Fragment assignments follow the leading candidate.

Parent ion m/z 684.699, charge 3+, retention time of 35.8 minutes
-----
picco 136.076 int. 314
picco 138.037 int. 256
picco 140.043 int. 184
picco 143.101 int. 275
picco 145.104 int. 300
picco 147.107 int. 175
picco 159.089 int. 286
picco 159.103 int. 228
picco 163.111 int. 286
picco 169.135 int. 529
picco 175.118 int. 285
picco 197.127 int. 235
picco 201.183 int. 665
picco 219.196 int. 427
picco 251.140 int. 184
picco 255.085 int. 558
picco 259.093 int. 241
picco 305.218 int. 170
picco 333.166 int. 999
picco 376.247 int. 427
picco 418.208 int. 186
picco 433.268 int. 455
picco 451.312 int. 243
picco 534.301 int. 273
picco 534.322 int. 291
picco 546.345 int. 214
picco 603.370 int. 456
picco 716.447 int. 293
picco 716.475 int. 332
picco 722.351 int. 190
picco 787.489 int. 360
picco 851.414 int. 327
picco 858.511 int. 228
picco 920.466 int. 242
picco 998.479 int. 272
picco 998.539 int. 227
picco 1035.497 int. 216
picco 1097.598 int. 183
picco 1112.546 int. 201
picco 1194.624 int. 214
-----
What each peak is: 136.076 -> immonium Y | 175.118 -> y1 | 433.268 -> b1 | 534.301 -> y4 | 546.345 -> b2 | 603.370 -> b3 | 716.447 -> b4 | 787.489 -> b5 | 851.414 -> y7 | 858.511 -> b6 | 998.479 -> y8 | 1194.624 -> y10
Match: [iTRAQ8plex]-QLGLAAPVFSTEPVYR, probability 99%
Modified residues: an iTRAQ 8-plex tag on the N-terminus
Elemental formula: C88[13C]7H150N23[15N]O26
Share of listed intensity explained: 30%
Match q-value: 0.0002

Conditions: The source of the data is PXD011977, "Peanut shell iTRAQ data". The biological material was derived from Arachis hypogaea. Experimental condition: run type: fraction series; material: shell; extract: high-pH reversed-phase peptide fraction; itraq channels: mixed treatment conditions. The protein sample was treated with trypsin for digestion. Instrument | TripleTOF 5600.